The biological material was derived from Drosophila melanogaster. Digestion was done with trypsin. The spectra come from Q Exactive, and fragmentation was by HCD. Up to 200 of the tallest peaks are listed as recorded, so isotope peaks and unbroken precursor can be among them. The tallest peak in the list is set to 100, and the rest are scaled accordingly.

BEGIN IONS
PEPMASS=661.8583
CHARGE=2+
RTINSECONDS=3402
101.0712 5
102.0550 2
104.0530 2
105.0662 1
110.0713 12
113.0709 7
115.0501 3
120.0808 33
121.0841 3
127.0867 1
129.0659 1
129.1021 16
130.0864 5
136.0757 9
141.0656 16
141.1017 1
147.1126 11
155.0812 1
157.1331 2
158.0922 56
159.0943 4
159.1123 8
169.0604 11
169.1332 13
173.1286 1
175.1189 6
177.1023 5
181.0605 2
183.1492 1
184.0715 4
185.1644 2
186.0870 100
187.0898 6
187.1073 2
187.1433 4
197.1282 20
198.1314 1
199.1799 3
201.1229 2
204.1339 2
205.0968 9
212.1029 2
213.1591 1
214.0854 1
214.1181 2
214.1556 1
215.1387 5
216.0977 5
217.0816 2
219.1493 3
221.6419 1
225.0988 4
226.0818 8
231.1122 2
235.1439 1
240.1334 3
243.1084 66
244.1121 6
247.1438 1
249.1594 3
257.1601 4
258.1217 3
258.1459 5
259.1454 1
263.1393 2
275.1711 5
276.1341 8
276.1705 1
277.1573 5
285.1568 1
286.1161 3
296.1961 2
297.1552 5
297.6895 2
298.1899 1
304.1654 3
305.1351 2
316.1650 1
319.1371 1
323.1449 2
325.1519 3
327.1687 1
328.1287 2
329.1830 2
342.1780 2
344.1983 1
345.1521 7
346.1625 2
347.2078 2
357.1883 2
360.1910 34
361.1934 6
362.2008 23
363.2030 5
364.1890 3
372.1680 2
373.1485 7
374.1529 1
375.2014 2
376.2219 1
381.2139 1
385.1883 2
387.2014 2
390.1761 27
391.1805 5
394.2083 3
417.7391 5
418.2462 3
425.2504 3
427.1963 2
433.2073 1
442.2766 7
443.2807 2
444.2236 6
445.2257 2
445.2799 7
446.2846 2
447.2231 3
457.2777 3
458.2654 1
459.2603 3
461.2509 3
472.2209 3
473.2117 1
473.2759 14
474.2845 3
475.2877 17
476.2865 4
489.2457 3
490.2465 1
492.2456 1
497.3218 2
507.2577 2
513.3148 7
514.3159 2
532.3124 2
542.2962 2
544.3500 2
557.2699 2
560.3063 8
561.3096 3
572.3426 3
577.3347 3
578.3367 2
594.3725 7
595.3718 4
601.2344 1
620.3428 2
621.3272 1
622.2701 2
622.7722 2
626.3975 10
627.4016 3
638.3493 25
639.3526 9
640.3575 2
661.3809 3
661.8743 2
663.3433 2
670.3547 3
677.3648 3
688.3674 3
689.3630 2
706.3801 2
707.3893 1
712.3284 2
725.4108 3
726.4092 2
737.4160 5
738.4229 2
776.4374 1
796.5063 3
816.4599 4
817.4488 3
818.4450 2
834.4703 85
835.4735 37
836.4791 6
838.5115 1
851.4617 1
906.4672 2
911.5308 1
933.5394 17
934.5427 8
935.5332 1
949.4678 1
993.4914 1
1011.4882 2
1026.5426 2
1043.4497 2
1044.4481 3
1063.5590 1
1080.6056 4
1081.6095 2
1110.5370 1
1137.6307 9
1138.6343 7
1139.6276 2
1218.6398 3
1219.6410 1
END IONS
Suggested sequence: NAGFVPVYLSQK
ID confidence: high
PTMs: none; Molecular formula: C62H95N15O17; Backbone bonds with an ion: 10 of 11; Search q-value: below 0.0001; Observed mass: 1321.702 Da; Stretches of unproven order: N1-A2
Peaks accounted for:
147.1126: y1
275.1711: y2
362.2008: y3
475.2877: y4
638.3493: y5
737.4160: y6
834.4703: y7
417.7391: y7²⁺
933.5394: y8
1080.6056: y9
1137.6307: y10
186.0870: b2
243.1084: b3
390.1761: b4
489.2457: b5
129.1021: y1-H2O
130.0864: y1-NH3
257.1601: y2-H2O
258.1459: y2-NH3
457.2777: y4-H2O
458.2654: y4-NH3
620.3428: y5-H2O
621.3272: y5-NH3
816.4599: y7-H2O
817.4488: y7-NH3
169.0604: b2-NH3
225.0988: b3-H2O
226.0818: b3-NH3
372.1680: b4-H2O
373.1485: b4-NH3
472.2209: b5-NH3
158.0922: a2
461.2509: a5
129.0659: internal AG
169.1332: internal VP-CO
173.1286: internal LS-CO
177.1023: internal GF-CO
197.1282: internal VP
201.1229: internal LS
205.0968: internal GF
216.0977: internal SQ
219.1493: internal FV-CO
235.1439: internal VY-CO
247.1438: internal FV
263.1393: internal VY
276.1341: internal AGF
296.1961: internal VPV
304.1654: internal GFV
329.1830: internal LSQ
344.1983: internal FVP
360.1910: internal PVY
364.1890: internal YLS
375.2014: internal AGFV
376.2219: internal VYL
459.2603: internal VPVY
473.2759: internal PVYL
492.2456: internal YLSQ
560.3063: internal PVYLS
688.3674: internal PVYLSQ
101.0712: imm. Q
120.0808: imm. F
136.0757: imm. Y
121.0841: imm. F M+1
159.0943: a2 M+1
187.0898: b2 M+1
198.1314: internal VP M+1
244.1121: b3 M+1
361.1934: internal PVY M+1
363.2030: y3 M+1
374.1529: b4-NH3 M+1
391.1805: b4 M+1
476.2865: y4 M+1
490.2465: b5 M+1
561.3096: internal PVYLS M+1
639.3526: y5 M+1
640.3575: y5 M+2
738.4229: y6 M+1
818.4450: y7-NH3 M+1
835.4735: y7 M+1
836.4791: y7 M+2
934.5427: y8 M+1
1081.6095: y9 M+1
1138.6343: y10 M+1
1139.6276: y10 M+2